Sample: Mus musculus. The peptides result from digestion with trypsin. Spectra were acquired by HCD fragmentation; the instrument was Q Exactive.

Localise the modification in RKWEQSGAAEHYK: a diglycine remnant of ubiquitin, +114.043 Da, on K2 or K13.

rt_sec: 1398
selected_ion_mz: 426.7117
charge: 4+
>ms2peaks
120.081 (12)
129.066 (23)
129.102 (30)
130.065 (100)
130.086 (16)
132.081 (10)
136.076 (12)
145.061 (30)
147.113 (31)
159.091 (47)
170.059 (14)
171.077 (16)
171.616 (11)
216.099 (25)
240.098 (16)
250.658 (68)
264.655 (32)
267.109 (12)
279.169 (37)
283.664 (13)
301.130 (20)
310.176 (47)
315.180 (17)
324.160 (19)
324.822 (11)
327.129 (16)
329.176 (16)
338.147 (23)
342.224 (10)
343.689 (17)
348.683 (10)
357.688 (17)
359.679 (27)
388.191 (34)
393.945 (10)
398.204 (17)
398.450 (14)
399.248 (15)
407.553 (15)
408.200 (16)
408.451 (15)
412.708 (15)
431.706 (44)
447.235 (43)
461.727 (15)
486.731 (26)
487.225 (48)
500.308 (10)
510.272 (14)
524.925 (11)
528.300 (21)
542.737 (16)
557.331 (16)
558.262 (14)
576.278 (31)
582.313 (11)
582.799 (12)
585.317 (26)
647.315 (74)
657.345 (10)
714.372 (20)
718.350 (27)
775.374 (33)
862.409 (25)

y2+ at 310.176, y8++ at 431.706 and y5+ at 647.315 can be matched with the modification on K2, but not with it on K13. It sits on K2: RK[GG]WEQSGAAEHYK.

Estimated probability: 99%
Ions assigned: 129.07 is int GA; 129.10 is y1-H2O+; 130.09 is y1-NH3+; 136.08 is imm. Y; 145.06 is int SG; 147.11 is y1+; 159.09 is imm. W; 216.10 is int QS; 267.11 is int EH; 301.13 is int HY; 310.18 is y2+; 324.16 is y5++; 338.15 is int AEH; 348.68 is b4-H2O++; 357.69 is b4++; 359.68 is y6++; 388.19 is y7++; 399.25 is b2+; 412.71 is b5-H2O++; 431.71 is y8++; 447.24 is y3+; 486.73 is y9-H2O++; 487.23 is y9-NH3++; 557.33 is a3+; 558.26 is y4-H2O+; 576.28 is y4+; 647.32 is y5+; 714.37 is b4+; 718.35 is y6+; 775.37 is y7+; 862.41 is y8+